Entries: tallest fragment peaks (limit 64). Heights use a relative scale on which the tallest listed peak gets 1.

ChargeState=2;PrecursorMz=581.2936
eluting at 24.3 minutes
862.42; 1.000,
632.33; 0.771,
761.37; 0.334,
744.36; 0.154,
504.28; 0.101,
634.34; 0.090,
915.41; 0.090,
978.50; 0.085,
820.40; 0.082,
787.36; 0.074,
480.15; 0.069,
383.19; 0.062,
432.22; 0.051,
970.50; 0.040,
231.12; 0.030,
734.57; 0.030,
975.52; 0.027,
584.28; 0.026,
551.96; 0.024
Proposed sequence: GEITESIQER
Est. probability: 0.99
Precursor error: +4.6 ppm; Matched intensity: 76%; Termini: one end was not made by the enzyme; Stretches of unproven order: G1-E2, S6-I7, Q8-R10
What each peak is: b4-18 = 383.19, y3 = 432.22, y5 = 632.33, y6-17 = 744.36, y6 = 761.37, y7 = 862.42, y8 = 975.52

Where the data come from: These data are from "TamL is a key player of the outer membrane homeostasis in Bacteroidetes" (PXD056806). Source species: Flavobacterium johnsoniae. Conditions of this sample: medium: CYE medium. The proteins were cleaved with trypsin. The mass spectrometer was timsTOF Pro.